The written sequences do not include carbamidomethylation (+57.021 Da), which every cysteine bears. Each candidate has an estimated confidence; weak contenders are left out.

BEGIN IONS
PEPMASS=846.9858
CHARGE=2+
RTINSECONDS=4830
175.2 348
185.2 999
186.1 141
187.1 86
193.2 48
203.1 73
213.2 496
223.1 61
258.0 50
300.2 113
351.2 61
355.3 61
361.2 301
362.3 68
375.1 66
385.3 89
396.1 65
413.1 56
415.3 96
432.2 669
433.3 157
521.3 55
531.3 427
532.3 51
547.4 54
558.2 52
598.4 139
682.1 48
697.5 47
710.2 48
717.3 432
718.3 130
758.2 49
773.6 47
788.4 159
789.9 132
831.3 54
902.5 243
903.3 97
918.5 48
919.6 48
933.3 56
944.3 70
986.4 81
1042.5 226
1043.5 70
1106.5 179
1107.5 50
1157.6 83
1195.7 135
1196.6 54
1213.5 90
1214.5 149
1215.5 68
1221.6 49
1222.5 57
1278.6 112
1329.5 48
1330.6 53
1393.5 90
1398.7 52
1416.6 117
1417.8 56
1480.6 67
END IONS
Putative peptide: LVTAIPGPISQELQAR (0.90)
Mods: none | Molecular formula: C75H129N21O23 | Share of listed intensity explained: 28% | Cleavages seen: 6 of 15 | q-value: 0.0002 | Protein match: 4-aminobutyrate aminotransferase (gabT, I7FWM6) | Taxon: Mycolicibacterium smegmatis | Neutral mass: 1691.957 Da | Order not fixed by the main ion series: L1-V2, T3-A4, P6-G7, P8-I9, S10-A15
What each peak is:
- y1, 175.2
- y7, 831.3
- y9^2+, 521.3
- y11, 1195.7
- b2, 213.2
- b4, 385.3
- a2, 185.2
- y11^2+ or y5-H2O, 598.4
- y11 isotope, 1196.6

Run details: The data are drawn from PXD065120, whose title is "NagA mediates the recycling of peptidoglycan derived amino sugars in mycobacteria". Taxonomy: Mycolicibacterium smegmatis. Sample conditions: material: whole cells; medium: Middlebrook 7H9; time: mid-exponential phase (OD600 0.8); genotype: nagA deletion mutant. Protease for the digest: trypsin. Source instrument: Orbitrap Fusion. Low-resolution MS/MS; allow 0.5 m/z on fragment masses.